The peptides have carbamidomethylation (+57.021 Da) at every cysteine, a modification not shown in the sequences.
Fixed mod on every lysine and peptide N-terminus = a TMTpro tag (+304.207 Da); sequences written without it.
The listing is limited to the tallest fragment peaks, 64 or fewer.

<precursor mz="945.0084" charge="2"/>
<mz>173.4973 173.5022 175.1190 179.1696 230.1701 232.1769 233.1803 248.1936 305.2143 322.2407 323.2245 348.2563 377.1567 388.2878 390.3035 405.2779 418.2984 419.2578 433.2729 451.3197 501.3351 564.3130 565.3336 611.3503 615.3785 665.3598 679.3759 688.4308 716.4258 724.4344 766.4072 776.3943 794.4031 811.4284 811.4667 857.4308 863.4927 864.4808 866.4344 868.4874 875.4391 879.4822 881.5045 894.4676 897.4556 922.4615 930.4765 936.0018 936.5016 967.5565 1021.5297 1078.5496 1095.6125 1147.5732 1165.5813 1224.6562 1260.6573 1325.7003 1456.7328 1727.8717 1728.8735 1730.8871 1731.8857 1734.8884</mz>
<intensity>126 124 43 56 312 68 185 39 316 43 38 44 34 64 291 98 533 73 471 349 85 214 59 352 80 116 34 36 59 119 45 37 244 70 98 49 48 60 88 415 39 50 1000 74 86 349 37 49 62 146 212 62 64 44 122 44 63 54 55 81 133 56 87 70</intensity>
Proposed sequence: QMTEQVGSICK
Match probability: 0.99
Elemental formula: C67[13C]14H139N17[15N]4O25S2 | Calculated mass: 1888.0043 Da | Precursor error: -1.1 ppm | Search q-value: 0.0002 | Observed mass: 1888.002 Da
Peak assignments:
305.2143 → cleaved tag
405.2779 → a_1
433.2729 → b_1
451.3197 → y_1
564.3130 → b_2
611.3503 → y_2
665.3598 → b_3
724.4344 → y_3
766.4072 → a_4
776.3943 → b_4-H2O
794.4031 → b_4
811.4667 → y_4
868.4874 → y_5
894.4676 → a_5
922.4615 → b_5
936.0018 → prec-H2O 2+
936.5016 → prec-NH3 2+
967.5565 → y_6
1021.5297 → b_6
1078.5496 → b_7
1095.6125 → y_7
1147.5732 → b_8-H2O
1165.5813 → b_8
1224.6562 → y_8
1260.6573 → b_9-H2O
1325.7003 → y_9
1456.7328 → y_10

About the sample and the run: Sample source (organism): Rattus norvegicus. Conditions of this sample: material: whole brain. Digestion enzyme: trypsin. How were the spectra acquired? On Orbitrap Fusion, using HCD.